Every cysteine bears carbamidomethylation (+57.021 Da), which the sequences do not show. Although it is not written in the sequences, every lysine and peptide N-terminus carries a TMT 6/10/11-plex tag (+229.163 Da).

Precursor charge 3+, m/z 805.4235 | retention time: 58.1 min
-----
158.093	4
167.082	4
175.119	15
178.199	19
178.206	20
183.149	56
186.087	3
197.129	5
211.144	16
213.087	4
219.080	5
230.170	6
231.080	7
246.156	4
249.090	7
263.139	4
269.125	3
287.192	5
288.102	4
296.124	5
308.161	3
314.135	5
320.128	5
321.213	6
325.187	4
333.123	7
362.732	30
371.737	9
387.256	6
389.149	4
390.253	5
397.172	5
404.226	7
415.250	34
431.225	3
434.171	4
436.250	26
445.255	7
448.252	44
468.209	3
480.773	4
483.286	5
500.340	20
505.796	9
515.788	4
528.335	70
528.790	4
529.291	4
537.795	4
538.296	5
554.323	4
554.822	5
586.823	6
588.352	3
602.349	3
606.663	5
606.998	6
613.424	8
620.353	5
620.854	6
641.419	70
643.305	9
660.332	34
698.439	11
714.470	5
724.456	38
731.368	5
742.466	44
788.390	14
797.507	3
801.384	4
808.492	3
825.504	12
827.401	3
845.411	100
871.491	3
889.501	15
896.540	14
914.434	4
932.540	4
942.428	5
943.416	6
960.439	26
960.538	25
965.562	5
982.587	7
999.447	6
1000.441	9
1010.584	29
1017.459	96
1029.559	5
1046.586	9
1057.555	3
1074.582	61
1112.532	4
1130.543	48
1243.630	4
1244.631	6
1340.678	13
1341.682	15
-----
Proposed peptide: GQILTM[+15.9949]ANPIIGN[+0.9840]GGAPDTTAR
Estimated confidence: 0.99
Modified residues: oxidation on M6 and deamidation on N13
Elemental formula: C99[13C]4H173N28[15N]O35S
Matched intensity: 79%
Cleavages seen: 19 of 21
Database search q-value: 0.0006
Protein match: Carbamoyl-phosphate synthase [ammonia], mitochondrial (Cps1, Q8C196)
Neutral mass: 2413.249 Da
Residues the ladder does not order: P17-D18
Fragment matches: 845.411 [y9]; 1017.459 [y11]; 528.335 [b3]; 641.419 [b4]; 1074.582 [b8]; 183.149 [int(PI-CO)]; 1130.543 [y12]; 448.252 [y4]; 742.466 [b5]; 724.456 [b5-H2O]; 660.332 [y6]; 415.250 [b2]; 1010.584 [b8-CH4SO]; 960.439 [y10]; 960.538 [b7]; 500.340 [a3]; 211.144 [int(PI)]; 1341.682 [y14 13C]; 889.501 [b6]; 175.119 [y1]; 788.390 [y8]; 896.540 [b7-CH4SO]; 1340.678 [y14]; 825.504 [b6-CH4SO]; 643.305 [y6-NH3]; 1000.441 [y11-NH3]; 1046.586 [a8]; 613.424 [a4]; 231.080 [int(TM[+15.9949]-H2O)]; 249.090 [int(TM[+15.9949])]; 333.123 [int(M[+15.9949]AN)]; 230.170 [tag ion]; 943.416 [y10-NH3]; 999.447 [y11-H2O]; 1244.631 [y13 13C]; 387.256 [a2]; 219.080 [int(M[+15.9949]A)]; 287.192 [b1]; 314.135 [int(PDT)]; 714.470 [a5]; 942.428 [y10-H2O]; 320.128 [int(TM[+15.9949]A)]; 731.368 [y7]; 296.124 [int(PDT-H2O)]; 213.087 [int(PD)]; 434.171 [int(TM[+15.9949]AN)]; 1243.630 [y13]; 932.540 [a7]; 1112.532 [y12-H2O]; 246.156 [y2]; 325.187 [int(NPI)]; 158.093 [y1-NH3]; 1057.555 [b8-NH3]; 827.401 [y9-H2O]; 431.225 [y4-NH3]; 186.087 [int(AN)]; 871.491 [b6-H2O]

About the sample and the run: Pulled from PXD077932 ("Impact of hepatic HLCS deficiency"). Organism: Mus musculus. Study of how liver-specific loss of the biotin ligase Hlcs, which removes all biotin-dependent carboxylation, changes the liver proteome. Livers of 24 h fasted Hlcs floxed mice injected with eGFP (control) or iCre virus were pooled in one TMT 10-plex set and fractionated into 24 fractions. Enzyme used for proteolysis: trypsin. Spectra from Orbitrap Fusion Lumos, fragmentation method HCD.